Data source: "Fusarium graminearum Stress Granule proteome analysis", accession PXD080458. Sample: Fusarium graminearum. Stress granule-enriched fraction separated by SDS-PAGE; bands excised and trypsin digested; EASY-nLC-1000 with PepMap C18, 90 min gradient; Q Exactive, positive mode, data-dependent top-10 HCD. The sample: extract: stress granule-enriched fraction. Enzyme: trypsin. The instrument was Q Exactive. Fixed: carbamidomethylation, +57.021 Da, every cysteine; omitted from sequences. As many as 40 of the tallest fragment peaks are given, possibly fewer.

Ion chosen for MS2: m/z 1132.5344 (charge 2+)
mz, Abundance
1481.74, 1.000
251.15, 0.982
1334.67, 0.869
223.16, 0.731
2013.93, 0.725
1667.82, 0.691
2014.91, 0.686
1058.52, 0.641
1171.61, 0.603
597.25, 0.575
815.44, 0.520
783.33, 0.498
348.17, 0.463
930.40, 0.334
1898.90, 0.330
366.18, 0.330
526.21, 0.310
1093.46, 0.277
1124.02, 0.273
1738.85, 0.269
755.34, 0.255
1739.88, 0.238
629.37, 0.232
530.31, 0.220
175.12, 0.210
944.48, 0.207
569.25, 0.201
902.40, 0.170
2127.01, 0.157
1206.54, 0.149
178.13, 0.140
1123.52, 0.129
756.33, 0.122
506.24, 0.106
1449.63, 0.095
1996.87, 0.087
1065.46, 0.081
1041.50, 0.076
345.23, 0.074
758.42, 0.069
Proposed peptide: HLDCAWFYLNEGEVGQAVR (confidence 0.99)
Mods: only the fixed ones
Molecular formula: C101H146N28O30S
Theoretical neutral mass: 2263.0480 Da
Mass error: +2.7 ppm
Explained intensity: 90%
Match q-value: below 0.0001
Precursor neutral mass: 2263.054 Da
Labelled peaks:
y1: 175.12
a2: 223.16
b2: 251.15
y3: 345.23
b3-H2O: 348.17
b3: 366.18
b4: 526.21
y5: 530.31
a5: 569.25
b5: 597.25
y6: 629.37
a6: 755.34
y7: 758.42
b6: 783.33
y8: 815.44
a7: 902.40
b7: 930.40
y9: 944.48
y10-NH3: 1041.50
y10: 1058.52
b8: 1093.46
parent-H2O++: 1123.52
parent-NH3++: 1124.02
y11: 1171.61
b9: 1206.54
y12: 1334.67
b11: 1449.63
y13: 1481.74
y14: 1667.82
y15: 1738.85
y16: 1898.90
y17-NH3: 1996.87
y17: 2013.93
y18: 2127.01